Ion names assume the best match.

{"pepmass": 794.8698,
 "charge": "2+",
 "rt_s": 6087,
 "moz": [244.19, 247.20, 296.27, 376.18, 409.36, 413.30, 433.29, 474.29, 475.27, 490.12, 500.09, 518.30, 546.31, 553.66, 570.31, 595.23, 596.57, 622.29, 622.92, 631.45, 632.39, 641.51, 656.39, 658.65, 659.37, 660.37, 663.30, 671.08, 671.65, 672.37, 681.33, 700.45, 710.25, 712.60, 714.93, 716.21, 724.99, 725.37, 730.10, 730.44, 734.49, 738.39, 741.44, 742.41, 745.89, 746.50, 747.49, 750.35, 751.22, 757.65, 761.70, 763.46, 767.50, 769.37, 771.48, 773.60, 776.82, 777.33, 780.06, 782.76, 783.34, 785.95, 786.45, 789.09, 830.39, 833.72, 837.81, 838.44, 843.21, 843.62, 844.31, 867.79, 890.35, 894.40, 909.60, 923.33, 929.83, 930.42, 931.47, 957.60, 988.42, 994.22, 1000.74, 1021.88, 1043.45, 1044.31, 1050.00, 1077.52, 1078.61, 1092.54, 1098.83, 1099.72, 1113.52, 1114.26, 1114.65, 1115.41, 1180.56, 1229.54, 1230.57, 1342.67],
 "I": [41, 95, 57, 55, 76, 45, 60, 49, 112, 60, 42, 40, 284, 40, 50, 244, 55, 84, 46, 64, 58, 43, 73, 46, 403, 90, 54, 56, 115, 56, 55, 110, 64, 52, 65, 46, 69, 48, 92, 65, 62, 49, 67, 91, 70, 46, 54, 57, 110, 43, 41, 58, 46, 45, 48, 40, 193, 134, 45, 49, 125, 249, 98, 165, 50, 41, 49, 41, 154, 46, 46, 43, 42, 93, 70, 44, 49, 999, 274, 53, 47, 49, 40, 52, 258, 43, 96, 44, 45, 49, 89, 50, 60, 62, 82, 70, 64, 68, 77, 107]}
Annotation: y4 595.23; y5 +M[+15.9949] 742.41; y6 +T 843.21; y7 +S 930.42; y8 +I 1043.45; y9 +A 1114.65; y10 +D 1229.54; y11 +L 1342.67; b2 +FV 247.20; b4 +LD 475.27; b5 +A 546.31; b6 +I 659.37; b7 +S 746.50; b10 +TM[+15.9949]W 1180.56; y2-H2O 244.19; y5-NH3 725.37; a5 518.30; precursor-H2O(2+) 785.95; b6 isotope 660.37; y7 isotope 931.47; y8 isotope 1044.31
Leading candidate: FVLDAISTM[+15.9949]WM[+15.9949]DK
Confidence: 0.99
Modifications: oxidation on M9 and oxidation on M11; Chemical formula: C71H109N15O22S2; Precursor error: -3.9 ppm; Intensity explained: 43%; Bond coverage: 9 of 12; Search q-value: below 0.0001; Measured neutral mass: 1587.725 Da

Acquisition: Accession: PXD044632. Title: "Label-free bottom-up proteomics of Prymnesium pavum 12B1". In terms of species, the sample is from Prymnesium parvum. Sample conditions: strain: 12B1; material: lyophilized cell pellet; extract: tryptic peptides (urea/SDS lysate). Enzymatic digestion was performed using trypsin. The measurements used Orbitrap Fusion as the mass spectrometer and CID for fragmentation. Fragment m/z values are accurate only to about 0.5.